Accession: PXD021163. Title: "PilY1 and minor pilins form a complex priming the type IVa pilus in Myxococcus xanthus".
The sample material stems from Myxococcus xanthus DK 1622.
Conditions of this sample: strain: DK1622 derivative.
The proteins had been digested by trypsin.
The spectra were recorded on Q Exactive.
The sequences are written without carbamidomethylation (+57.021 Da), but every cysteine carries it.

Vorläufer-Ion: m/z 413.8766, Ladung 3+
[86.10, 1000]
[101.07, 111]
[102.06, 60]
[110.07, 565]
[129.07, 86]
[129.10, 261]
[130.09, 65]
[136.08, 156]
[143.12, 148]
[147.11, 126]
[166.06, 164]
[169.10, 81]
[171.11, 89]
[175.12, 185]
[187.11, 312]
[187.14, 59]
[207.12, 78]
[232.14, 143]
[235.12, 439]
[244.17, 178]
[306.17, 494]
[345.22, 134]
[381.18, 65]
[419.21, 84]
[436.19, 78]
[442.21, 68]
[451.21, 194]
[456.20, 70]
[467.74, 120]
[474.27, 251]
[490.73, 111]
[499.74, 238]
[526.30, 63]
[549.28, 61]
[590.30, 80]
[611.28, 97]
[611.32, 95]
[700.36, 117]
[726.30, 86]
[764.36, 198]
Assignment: AGIPHSSPQM[Oxidation]AK
Confidence: near certain, 99%
Modifications: oxidation on M10
Elemental formula: C52H86N16O17S
Intensity explained: 60%
Backbone bonds with an ion: 6 of 11
Taxon: Myxococcus xanthus
Order not shown by the fragments: A1-G2, P8-A11
Ions assigned: 86.10 immonium L/I | 101.07 a2 | 110.07 immonium H | 129.07 b2 | 129.10 y1-H2O | 130.09 y1-NH3 | 143.12 internal GI-CO | 147.11 y1 | 171.11 internal GI | 207.12 internal PH-CO | 235.12 internal PH | 419.21 y8-CH4SO++ | 442.21 y8-H2O++ | 451.21 y8++ | 467.74 y9-CH4SO++ | 490.73 y9-H2O++ | 499.74 y9++ | 526.30 y5-CH4SO | 590.30 y5 | 700.36 y7-CH4SO | 764.36 y7